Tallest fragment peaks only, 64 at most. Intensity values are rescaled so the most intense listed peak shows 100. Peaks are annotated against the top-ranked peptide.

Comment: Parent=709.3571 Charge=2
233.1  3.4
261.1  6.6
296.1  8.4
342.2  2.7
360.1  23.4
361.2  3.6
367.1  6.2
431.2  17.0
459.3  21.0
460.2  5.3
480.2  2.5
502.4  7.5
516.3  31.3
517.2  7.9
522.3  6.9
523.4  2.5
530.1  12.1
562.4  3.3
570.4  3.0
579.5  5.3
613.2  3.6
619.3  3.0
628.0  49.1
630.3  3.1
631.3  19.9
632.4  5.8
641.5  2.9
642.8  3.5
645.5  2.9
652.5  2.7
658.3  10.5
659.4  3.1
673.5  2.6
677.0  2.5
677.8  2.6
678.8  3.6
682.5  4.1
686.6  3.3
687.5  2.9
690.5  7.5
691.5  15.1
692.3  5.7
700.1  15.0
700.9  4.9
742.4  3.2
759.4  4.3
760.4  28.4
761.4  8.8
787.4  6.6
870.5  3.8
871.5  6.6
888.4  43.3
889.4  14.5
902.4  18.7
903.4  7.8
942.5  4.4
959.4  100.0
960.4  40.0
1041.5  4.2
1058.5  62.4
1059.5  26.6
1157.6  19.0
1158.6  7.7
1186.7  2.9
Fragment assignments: 361.2 y3 | 460.2 y4 | 517.2 y5 | 631.3 y6 | 760.4 y7 | 888.4 y8 | 959.4 y9 | 480.2 y9 2+ | 1058.5 y10 | 1157.6 y11 | 628.0 y12 2+ | 261.1 b2 | 360.1 b3 | 459.3 b4 | 658.3 b6 | 787.4 b7 | 1186.7 b11 | 742.4 y7-H2O | 1041.5 y10-NH3 | 342.2 b3-H2O | 233.1 a2 | 431.2 a4 | 630.3 a6 | 530.1 b5 or y10 2+ | 700.1 precursor-H2O 2+ | 632.4 y6 M+1 | 659.4 b6 M+1 | 761.4 y7 M+1 | 889.4 y8 M+1 | 960.4 y9 M+1 | 1059.5 y10 M+1
ID: YPVVAQENGVQ[Deamidated]GR
Est. probability: 45%
Competing matches: YPVVAQEN[Deamidated]GVQGR [40%]

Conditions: Digestion was done with trypsin. The measurements used LTQ Orbitrap Velos as the mass spectrometer and CID for fragmentation. The fragment scans are low resolution (about ±0.5 m/z).